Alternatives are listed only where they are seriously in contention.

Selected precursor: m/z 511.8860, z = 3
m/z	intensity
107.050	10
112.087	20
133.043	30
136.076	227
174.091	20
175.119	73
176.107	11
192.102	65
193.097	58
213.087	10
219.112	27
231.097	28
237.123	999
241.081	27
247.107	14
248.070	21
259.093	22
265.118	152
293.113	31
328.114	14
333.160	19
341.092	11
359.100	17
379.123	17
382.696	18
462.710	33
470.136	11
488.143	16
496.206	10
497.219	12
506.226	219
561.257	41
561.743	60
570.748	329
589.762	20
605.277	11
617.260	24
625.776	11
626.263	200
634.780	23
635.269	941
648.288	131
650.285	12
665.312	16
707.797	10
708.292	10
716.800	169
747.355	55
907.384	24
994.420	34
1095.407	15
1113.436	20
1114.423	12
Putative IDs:
- TYQ[+0.9840]Q[+0.9840]SC[+57.0215]VSSC[+57.0215]RR (confidence 0.99)
Modifications: deamidation on Q3, deamidation on Q4, carbamidomethylation on C6 and carbamidomethylation on C10 | Elemental formula: C59H96N20O24S2 | Calculated monoisotopic mass: 1532.6348 Da | Mass error: +0.9 ppm | Bonds covered: 8 of 11 | Source protein: Keratin-associated protein 11-1 (KRTAP11-1, Q8IUC1) | Protein's organism: Homo sapiens | Order taken from the database: S8-R11
Marked peaks:
- 112.087: immonium R-NH3
- 133.043: immonium C(cam)
- 136.076: immonium Y
- 175.119: y1
- 231.097: internal Q[+0.9840]Q[+0.9840]-CO
- 237.123: a2
- 247.107: b2-H2O
- 248.070: internal SC[+57.0215]
- 259.093: internal Q[+0.9840]Q[+0.9840]
- 265.118: b2
- 293.113: internal YQ[+0.9840]
- 333.160: y5++
- 382.696: y6++
- 462.710: y7++
- 497.219: y8-H2O++
- 506.226: y8++
- 561.257: y4-NH3
- 561.743: y9-H2O++
- 570.748: y9++
- 626.263: y10-H2O++
- 635.269: y10++
- 648.288: y5-NH3
- 665.312: y5
- 707.797: y11-H2O++
- 708.292: y11-NH3++
- 716.800: y11++
- 747.355: y6-NH3
- 907.384: y7-NH3
- 994.420: y8-NH3

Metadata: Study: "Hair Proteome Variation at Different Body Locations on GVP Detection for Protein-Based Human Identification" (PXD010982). This sample is of Homo sapiens origin. Sample details: material: hair. Digestion: trypsin. The instrument was Q Exactive, and the fragmentation method was HCD.